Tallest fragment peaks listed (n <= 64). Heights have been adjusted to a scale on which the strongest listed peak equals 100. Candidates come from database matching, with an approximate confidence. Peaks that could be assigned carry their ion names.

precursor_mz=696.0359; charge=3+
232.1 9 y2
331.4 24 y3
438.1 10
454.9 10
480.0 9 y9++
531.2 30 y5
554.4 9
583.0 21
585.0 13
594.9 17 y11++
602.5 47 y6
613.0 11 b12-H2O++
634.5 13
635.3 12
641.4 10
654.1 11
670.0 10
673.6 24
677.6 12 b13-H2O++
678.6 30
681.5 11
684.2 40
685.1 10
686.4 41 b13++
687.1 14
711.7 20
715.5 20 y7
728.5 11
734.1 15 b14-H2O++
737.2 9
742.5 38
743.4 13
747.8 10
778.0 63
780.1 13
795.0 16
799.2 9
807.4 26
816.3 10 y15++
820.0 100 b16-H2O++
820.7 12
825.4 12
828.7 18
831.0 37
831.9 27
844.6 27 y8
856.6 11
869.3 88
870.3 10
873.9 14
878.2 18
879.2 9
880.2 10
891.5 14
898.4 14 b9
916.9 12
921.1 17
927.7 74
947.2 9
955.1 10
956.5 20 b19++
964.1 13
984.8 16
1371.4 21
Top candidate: AGNLVQESVTENEIATVVGR
Match confidence: near certain
Precursor mass error: +7.5 ppm
Intensity explained: 30%
Measured neutral mass: 2085.086 Da

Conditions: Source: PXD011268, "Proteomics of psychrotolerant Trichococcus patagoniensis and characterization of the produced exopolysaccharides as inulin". Taxon: Trichococcus patagoniensis. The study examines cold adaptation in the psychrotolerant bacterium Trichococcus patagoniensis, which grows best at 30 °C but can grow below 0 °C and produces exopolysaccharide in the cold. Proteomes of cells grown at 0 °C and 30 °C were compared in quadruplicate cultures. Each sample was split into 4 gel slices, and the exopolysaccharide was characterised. The protease here was trypsin. The measurements used LTQ Orbitrap as the mass spectrometer and CID for fragmentation. Fragments were measured at unit resolution, so match them within 0.5 m/z.